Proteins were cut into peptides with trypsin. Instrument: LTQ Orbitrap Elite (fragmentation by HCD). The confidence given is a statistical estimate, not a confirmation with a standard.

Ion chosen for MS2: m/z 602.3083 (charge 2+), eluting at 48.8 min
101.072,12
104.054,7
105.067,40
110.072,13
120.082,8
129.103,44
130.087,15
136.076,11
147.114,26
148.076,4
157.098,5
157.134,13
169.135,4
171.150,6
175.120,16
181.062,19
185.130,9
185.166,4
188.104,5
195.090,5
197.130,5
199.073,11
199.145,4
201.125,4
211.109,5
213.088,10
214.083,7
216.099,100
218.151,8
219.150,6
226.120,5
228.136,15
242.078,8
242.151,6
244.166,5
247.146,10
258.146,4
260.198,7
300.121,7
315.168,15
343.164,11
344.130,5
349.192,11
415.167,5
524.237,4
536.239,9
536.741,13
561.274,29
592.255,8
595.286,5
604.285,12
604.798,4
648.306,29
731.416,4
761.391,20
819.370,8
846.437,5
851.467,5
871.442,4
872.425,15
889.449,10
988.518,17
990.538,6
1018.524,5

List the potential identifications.
SQVQISPDMAK 0.99

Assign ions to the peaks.
immonium Q 101.07, immonium M 104.05, y1-H2O 129.10, y1-NH3 130.09, y1 147.11, a2 188.10, b2-NH3 199.07, y2-NH3 201.13, int(PD) 213.09, b2 216.10, y2 218.15, int(QV) 228.14, int(QI) 242.15, int(SPD) 300.12, b3 315.17, int(PDM) 344.13, y3 349.19, int(PDMA) 415.17, y5 561.27, y6 648.31, y7 761.39, y8-H2O 871.44, y8-NH3 872.43, y8 889.45, y9 988.52

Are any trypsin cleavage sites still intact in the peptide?
None present.

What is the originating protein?
Serine hydrolase (CAALFM_C307700WA, Q5ADX4), residues 176 to 186.